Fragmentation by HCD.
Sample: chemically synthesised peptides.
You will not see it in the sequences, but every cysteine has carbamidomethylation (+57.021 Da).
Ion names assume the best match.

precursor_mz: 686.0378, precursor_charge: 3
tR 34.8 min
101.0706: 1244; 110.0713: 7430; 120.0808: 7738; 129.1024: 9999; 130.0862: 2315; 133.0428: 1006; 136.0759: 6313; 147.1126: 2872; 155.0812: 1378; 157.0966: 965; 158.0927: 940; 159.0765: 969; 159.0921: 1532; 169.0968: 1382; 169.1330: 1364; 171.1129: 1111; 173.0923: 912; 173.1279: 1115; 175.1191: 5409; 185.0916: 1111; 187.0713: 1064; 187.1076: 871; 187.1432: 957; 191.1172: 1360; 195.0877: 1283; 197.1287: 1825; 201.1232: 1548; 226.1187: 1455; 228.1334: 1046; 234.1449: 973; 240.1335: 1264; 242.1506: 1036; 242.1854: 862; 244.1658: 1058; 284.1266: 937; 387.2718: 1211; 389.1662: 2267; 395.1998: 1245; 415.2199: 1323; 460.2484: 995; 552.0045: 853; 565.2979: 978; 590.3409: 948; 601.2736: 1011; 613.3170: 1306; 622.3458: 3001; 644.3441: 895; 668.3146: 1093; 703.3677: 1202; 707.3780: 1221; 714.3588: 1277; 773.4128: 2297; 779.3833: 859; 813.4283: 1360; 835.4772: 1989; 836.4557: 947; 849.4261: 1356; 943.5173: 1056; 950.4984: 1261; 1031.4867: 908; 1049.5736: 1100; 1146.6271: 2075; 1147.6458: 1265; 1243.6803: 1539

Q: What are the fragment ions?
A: 129.1024 = VG-CO internal, 120.0808 = imm(F), 110.0713 = imm(H), 136.0759 = imm(Y), 175.1191 = y1, 622.3458 = y11++, 773.4128 = b15-NH3++, 1146.6271 = y10, 835.4772 = y7, 197.1287 = VP internal, 1243.6803 = y11, 169.1330 = VP-CO internal, 813.4283 = b8, 195.0877 = HG internal, 714.3588 = b7, 950.4984 = y8, 395.1998 = y3, 707.3780 = y6, 171.1129 = GL internal, 1049.5736 = y9, 601.2736 = b6, 565.2979 = y10-NH3++, 159.0765 = GT internal, 157.0966 = VG internal, 158.0927 = y1-NH3

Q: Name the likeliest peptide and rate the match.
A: TFHGTGLVPPVDKNVVGYR
ID confidence: 99%

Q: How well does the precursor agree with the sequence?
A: Against the calculated m/z of 686.0373, the error is +0.7 ppm.

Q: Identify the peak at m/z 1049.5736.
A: m/z 1049.5736 is identified as y9, representing the last 9 residues (VDKNVVGYR), charge 1+.